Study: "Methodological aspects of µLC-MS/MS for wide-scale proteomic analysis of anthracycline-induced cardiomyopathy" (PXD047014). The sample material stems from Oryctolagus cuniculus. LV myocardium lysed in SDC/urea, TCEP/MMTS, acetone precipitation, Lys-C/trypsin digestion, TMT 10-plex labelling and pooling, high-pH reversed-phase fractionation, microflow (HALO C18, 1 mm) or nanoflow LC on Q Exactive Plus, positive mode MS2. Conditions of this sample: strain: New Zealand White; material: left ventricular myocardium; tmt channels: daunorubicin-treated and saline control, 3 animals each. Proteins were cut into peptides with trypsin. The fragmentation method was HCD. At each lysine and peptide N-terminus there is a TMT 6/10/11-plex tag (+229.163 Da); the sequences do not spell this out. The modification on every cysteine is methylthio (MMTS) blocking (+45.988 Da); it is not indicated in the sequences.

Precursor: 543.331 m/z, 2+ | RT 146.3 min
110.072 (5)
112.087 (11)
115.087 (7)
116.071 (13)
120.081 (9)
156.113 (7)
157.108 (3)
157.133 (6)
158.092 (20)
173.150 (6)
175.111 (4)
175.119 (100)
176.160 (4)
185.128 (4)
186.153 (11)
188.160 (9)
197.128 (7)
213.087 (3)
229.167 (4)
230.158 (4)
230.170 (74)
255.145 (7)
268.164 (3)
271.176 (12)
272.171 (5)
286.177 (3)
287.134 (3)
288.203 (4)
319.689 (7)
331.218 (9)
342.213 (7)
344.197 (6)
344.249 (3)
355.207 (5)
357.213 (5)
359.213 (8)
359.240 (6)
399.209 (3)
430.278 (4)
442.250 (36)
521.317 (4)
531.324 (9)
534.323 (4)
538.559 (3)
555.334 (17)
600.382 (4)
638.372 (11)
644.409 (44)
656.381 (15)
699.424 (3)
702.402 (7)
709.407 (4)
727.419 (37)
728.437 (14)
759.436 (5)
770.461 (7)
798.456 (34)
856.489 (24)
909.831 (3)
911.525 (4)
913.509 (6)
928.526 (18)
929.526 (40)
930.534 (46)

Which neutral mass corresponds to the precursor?
In daltons, 1084.647, from (m/z − 1.00728) × 2.

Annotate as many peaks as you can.
175.119  y_1
288.203  y_2
359.240  y_3
430.278  y_4
531.324  y_5
644.409  y_6
759.436  y_7
442.250  b_2
555.334  b_3
656.381  b_4
727.419  b_5
798.456  b_6
157.108  y_1-H2O
158.092  y_1-NH3
271.176  y_2-NH3
342.213  y_3-NH3
638.372  b_4-H2O
709.407  b_5-H2O
699.424  a_5
770.461  a_6
534.323  precursor-H2O^2
157.133  internal-AL-CO
185.128  internal-AL
268.164  internal-LTA-H2O
286.177  internal-LTA
357.213  internal-LTAA
112.087  imm R-NH3
230.170  intact tag

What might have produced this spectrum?
1) PDLTAALR [very strong, 99%]

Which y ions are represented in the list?
y1, y2, y3, y4, y5, y6 and y7.